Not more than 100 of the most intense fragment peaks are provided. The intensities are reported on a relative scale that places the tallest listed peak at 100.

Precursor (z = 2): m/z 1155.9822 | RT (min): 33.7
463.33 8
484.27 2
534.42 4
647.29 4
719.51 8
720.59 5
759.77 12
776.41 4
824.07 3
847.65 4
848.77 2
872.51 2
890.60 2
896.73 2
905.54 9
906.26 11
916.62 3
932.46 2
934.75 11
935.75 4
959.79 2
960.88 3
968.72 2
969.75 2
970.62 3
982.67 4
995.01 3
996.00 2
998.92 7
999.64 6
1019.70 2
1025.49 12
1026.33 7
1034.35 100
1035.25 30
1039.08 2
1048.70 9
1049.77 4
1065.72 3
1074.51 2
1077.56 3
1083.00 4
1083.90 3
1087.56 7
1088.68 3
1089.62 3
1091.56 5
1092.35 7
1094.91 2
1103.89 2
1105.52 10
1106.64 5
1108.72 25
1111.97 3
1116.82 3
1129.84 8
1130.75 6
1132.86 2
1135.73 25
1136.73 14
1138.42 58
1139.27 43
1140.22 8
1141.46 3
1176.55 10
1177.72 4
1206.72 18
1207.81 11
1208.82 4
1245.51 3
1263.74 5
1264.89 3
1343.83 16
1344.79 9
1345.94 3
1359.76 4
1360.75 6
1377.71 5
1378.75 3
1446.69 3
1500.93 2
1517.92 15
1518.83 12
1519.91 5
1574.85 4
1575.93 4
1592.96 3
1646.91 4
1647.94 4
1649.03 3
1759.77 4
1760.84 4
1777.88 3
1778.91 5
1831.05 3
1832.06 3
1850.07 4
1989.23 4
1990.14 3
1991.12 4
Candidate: EDAGEYEC[+71.0371]HASNSQGQASASAK
Confidence in the match: 90%
Elemental formula: C91H139N29O40S; Calculated mass: 2309.9455 Da; Precursor mass error: +1.9 ppm; Explained intensity: 52%; Backbone bonds with an ion: 13 of 21; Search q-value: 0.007; From protein: Insulin-like growth factor-binding protein 7 (IGFBP7, Q16270); Protein positions: 241-262; Species: Homo sapiens; Measured neutral mass: 2309.950 Da
Assignments: 463.33: y5 | 484.27: b5-H2O | 534.42: y6 | 647.29: b6-H2O | 719.51: y8 | 720.59: y8 13C | 759.77: y15++ | 776.41: b7-H2O | 824.07: y16++ | 847.65: y9 | 848.77: y9 13C | 905.54: y17++ | 916.62: y10-H2O | 934.75: y10 | 935.75: y10 13C | 1034.35: y20++ | 1048.70: y11 | 1049.77: y11 13C | 1077.56: a9 | 1087.56: b9-H2O | 1088.68: b9-H2O 13C | 1105.52: b9 | 1106.64: b9 13C | 1135.73: y12 | 1136.73: y12 13C | 1176.55: b10 | 1177.72: b10 13C | 1206.72: y13 | 1207.81: y13 13C | 1245.51: b11-H2O | 1263.74: b11 | 1264.89: b11 13C | 1343.83: y14 | 1344.79: y14 13C | 1377.71: b12 | 1378.75: b12 13C | 1446.69: b13-H2O | 1517.92: y15 | 1518.83: y15 13C | 1646.91: y16 | 1647.94: y16 13C | 1759.77: b16-H2O | 1777.88: b16

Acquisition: The sample comes from Homo sapiens. Conditions of this sample: material: carotid atherosclerotic plaque tissue; clinical group: carotid atherosclerosis; method: SDS-PAGE in-gel tryptic digest, label-free LC-MS/MS; fraction: gel band 15. Proteins were proteolysed with trypsin. Fragmentation technique: CID. Fragments were measured at unit resolution, so match them within 0.5 m/z.